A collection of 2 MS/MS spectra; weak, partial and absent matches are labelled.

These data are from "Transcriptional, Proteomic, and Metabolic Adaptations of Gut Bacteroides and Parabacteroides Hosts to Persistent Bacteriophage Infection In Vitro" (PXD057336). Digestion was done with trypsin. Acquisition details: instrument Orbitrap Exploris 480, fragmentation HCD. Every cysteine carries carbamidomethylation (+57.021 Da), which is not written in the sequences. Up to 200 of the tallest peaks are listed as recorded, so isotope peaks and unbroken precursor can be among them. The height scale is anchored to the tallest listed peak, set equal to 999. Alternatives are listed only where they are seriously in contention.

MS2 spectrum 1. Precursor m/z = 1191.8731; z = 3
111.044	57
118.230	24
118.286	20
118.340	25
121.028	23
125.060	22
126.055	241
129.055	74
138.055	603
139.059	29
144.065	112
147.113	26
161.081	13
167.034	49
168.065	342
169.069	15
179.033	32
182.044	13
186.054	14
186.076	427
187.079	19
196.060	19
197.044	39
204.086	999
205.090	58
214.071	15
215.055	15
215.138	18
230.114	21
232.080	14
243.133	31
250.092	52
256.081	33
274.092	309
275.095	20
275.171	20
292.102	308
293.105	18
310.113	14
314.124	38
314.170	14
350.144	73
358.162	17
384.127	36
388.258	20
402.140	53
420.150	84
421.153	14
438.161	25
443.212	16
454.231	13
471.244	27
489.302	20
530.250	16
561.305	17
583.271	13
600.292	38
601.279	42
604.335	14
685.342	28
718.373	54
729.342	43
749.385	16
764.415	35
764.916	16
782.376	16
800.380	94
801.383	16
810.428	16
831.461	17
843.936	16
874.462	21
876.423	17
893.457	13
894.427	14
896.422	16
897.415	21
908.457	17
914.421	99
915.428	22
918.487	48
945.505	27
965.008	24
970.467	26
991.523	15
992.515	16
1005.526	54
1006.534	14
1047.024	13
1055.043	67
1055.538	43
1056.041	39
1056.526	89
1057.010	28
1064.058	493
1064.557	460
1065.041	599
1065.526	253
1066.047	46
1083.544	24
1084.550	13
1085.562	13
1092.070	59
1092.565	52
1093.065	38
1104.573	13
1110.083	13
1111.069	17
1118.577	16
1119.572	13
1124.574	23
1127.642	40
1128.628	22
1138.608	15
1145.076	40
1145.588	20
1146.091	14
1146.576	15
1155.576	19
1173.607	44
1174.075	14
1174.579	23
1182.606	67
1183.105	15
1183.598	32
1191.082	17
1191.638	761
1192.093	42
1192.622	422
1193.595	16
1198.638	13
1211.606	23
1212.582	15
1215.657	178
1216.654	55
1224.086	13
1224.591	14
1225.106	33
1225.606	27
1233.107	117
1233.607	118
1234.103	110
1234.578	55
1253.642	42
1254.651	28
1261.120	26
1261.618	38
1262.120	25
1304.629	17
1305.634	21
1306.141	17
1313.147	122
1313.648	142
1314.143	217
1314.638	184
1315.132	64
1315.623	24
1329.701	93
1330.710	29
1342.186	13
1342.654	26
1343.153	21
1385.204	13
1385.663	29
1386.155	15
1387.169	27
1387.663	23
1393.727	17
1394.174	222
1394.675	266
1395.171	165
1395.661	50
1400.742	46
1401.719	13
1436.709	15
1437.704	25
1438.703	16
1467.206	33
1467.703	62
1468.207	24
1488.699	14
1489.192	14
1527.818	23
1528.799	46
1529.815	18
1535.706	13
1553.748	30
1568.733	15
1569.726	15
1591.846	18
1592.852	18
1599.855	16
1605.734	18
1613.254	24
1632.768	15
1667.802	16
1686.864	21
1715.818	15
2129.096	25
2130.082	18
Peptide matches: no peptide assigned

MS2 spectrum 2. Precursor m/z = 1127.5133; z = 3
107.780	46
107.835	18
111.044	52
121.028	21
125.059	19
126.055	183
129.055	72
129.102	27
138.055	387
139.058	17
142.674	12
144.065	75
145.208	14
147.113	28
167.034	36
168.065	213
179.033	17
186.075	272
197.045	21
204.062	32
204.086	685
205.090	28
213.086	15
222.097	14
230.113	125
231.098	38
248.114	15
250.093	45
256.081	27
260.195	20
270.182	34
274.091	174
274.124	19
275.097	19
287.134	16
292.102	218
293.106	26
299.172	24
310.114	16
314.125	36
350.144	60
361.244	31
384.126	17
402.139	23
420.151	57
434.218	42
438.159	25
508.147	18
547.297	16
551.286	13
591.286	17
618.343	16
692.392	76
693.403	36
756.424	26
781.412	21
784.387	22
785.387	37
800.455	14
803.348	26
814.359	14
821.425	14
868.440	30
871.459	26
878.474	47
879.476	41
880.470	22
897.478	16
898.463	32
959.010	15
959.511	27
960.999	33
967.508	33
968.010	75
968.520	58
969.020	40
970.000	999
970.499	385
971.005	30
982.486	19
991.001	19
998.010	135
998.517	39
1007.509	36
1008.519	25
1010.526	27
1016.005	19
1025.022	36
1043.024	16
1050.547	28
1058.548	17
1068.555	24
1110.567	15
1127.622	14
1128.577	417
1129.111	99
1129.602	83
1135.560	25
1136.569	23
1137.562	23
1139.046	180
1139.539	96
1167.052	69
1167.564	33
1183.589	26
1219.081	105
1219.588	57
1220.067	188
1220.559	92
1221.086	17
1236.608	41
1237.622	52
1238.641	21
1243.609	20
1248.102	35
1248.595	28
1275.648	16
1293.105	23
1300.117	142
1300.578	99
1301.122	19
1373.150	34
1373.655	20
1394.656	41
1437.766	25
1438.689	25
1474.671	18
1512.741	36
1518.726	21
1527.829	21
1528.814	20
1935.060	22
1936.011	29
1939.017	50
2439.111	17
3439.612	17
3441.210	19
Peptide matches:
1. ANLKTEVDSLSYAIGMAR with O-linked sugar of composition HexNAc2Hex1NeuAc3 (+1441.498 Da) (unlocalised)	0.90
Matched peaks: 138.06 oxonium HexNAc fragment; 139.06 oxonium HexNAc fragment M+1; 144.07 oxonium HexNAc fragment; 168.07 oxonium HexNAc-2H2O; 186.08 oxonium HexNAc-H2O; 204.09 oxonium HexNAc; 205.09 oxonium HexNAc M+1; 213.09 internal TE-H2O; 231.10 internal TE; 274.09 oxonium NeuAc-H2O; 275.10 oxonium NeuAc-H2O M+1; 292.10 oxonium NeuAc; 293.11 oxonium NeuAc M+1; 299.17 b3; 434.22 y4; 547.30 y5; 618.34 y6; 756.42 b7; 781.41 y7; 868.44 y8; 871.46 b8; 970.00 Y0++; 970.50 Y0++ M+1; 971.01 Y0++ M+2; 1050.55 y10-H2O; 1068.56 y10; 1183.59 y11; 1394.66 y13-NH3; 1512.74 y14; 1939.02 Y0